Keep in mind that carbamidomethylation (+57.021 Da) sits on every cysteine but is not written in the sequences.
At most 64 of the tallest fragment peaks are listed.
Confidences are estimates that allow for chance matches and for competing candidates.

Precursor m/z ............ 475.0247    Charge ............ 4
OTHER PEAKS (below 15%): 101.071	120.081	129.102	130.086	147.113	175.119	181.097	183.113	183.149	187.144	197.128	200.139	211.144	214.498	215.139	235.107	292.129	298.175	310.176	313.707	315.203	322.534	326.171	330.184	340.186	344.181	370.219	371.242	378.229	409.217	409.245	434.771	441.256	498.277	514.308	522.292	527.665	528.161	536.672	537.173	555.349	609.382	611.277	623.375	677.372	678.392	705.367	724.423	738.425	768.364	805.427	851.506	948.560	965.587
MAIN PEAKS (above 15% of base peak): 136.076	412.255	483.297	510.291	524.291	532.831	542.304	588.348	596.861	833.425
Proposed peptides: {"RVGGATYQVPIEVRPVR": "very strong, 99%"}
Explained intensity: 72%
Backbone bonds with an ion: 11 of 16
Measured neutral mass: 1896.070 Da
Stretches of unproven order: R1-G4, V13-R14, P15-V16
Peaks accounted for: 101.071 is Imm-Q; 120.081 is b2-NH3^2; 136.076 is Imm-Y; 175.119 is y1; 183.149 is internal PI-CO; 197.128 is internal VP; 211.144 is internal PI; 292.129 is internal YQ; 313.707 is y5^2; 322.534 is y8^3; 340.186 is internal PIE; 344.181 is b7-H2O^2; 370.219 is b4; 371.242 is y3; 378.229 is y6^2; 434.771 is y7^2; 441.256 is b5; 483.297 is y8^2; 514.308 is a6; 524.291 is b6-H2O; 532.831 is y9^2; 542.304 is b6; 588.348 is y10-NH3^2; 596.861 is y10^2; 609.382 is y5-NH3; 677.372 is a7; 678.392 is y11^2; 705.367 is b7; 738.425 is y6-NH3; 805.427 is a8; 833.425 is b8; 851.506 is y7-NH3; 948.560 is y8-NH3; 965.587 is y8

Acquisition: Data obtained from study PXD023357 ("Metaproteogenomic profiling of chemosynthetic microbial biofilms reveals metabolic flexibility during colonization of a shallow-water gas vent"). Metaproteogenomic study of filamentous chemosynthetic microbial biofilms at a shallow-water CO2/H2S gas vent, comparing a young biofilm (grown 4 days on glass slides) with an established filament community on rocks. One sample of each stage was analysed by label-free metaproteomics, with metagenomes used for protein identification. Conditions of this sample: organism: microbial mat metagenome (Epsilon- and Gammaproteobacteria); material: filamentous microbial biofilm; setting: shallow-water marine gas vent, about 3 m depth; extract: total protein, Laemmli buffer and urea, in-gel trypsin digest; method: label-free nanoLC-MS/MS, C18, Q Exactive HF, data-dependent acquisition. The peptides come from proteins digested with trypsin.